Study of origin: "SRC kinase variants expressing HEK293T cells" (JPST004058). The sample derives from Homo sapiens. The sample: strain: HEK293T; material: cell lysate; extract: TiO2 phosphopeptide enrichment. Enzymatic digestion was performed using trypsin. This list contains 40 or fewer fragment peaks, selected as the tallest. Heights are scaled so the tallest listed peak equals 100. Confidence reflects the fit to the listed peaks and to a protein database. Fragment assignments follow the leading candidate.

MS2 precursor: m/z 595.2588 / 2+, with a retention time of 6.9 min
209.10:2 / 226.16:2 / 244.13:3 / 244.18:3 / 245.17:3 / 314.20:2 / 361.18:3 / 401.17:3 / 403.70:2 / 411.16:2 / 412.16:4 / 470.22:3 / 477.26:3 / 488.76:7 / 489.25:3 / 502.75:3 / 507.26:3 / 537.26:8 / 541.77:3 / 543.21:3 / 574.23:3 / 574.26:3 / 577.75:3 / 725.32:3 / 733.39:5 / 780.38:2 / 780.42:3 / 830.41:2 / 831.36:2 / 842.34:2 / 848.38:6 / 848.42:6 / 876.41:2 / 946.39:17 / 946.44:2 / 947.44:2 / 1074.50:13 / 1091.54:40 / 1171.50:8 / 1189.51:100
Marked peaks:
* 411.16 = y3 +S(+79.97)PK
* 574.23 = y4 +Y
* 831.36 = y6 +EK
* 946.39 = y7 +D
* 1074.50 = y8 +K
* 244.13 = b2 +DK
* 733.39 = y6-H3PO4
* 848.42 = y7-H3PO4
* 488.76 = y8-H3PO4²⁺
* 848.38 = b7-H3PO4
* 1189.51 = prec
Call: DKDEKYS(+79.97)PK 99%
Calculated monoisotopic mass: 1188.5064 Da | Precursor mass error: -2.8 ppm | Intensity explained: 57% | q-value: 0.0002 | Species: Homo sapiens | Measured neutral mass: 1188.503 Da